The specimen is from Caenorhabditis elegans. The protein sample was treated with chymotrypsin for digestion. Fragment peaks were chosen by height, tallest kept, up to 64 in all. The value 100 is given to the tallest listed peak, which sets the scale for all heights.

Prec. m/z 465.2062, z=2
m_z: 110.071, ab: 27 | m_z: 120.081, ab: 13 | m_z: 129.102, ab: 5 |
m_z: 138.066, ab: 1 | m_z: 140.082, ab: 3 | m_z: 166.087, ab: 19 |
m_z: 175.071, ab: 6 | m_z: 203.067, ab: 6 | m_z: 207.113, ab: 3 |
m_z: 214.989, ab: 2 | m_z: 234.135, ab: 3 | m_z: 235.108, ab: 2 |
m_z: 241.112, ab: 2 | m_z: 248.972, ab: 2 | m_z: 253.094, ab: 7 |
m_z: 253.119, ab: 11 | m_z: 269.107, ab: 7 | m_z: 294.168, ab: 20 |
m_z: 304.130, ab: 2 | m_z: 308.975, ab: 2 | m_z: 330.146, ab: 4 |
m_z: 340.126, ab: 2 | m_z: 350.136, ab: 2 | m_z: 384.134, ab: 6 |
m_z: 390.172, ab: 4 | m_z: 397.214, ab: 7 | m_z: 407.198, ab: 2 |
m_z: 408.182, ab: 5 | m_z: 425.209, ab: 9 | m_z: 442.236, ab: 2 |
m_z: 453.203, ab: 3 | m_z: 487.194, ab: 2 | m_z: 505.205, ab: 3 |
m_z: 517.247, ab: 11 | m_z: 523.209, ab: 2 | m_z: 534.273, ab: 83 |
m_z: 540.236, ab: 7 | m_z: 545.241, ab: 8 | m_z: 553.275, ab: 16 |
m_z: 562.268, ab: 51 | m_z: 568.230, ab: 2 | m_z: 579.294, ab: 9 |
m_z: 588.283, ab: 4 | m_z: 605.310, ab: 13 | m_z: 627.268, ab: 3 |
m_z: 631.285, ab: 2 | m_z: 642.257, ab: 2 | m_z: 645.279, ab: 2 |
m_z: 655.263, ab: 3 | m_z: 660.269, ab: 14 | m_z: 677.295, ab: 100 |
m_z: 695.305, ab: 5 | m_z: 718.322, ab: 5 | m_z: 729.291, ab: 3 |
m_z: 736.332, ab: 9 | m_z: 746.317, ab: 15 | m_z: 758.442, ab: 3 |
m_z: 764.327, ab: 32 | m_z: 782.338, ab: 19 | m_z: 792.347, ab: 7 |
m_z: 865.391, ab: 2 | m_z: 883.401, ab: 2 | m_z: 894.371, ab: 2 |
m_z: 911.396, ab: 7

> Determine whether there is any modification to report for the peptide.
Nope.

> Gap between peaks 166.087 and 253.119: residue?
Measured gap 87.032 versus residue mass 87.032: a match to serine (S).

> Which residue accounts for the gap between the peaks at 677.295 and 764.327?
Taking the difference yields 87.032, in agreement with serine (S), residue mass 87.032.

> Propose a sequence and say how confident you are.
{"HRMHDSF": "99%"}

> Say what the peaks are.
{"H immonium": 110.071, "F immonium": 120.081, "y1": 166.087, "internal-DS-CO": 175.071, "internal-DS": 203.067, "y2-H2O": 235.108, "internal-MH-CO": 241.112, "internal-HD": 253.094, "y2": 253.119, "internal-MH": 269.107, "b2": 294.168, "b5-H2O++": 330.146, "internal-HDS": 340.126, "y3-H2O": 350.136, "internal-MHD": 384.134, "a3": 397.214, "b3-H2O": 407.198, "b3-NH3": 408.182, "b3": 425.209, "y4-H2O": 487.194, "y4": 505.205, "a4": 534.273, "internal-RMHD": 540.236, "b4-NH3": 545.241, "b4": 562.268, "b5-NH3": 660.269, "b5": 677.295, "a6": 736.332, "b6-H2O": 746.317, "b6": 764.327, "y6": 792.347}

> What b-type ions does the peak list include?
b2, b3, b4, b5 and b6.

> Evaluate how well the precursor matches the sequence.
Theoretical m/z = 465.2060, thus error = +0.5 ppm.

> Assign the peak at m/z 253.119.
Assignment for m/z 253.119: y2, i.e. the last 2 residues (SF), charge 1+.

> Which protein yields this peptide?
Succinate dehydrogenase [ubiquinone] iron-sulfur subunit, mitochondrial (sdhb-1, Q09545), residues 246 to 252; number of other genes with the same peptide: 1.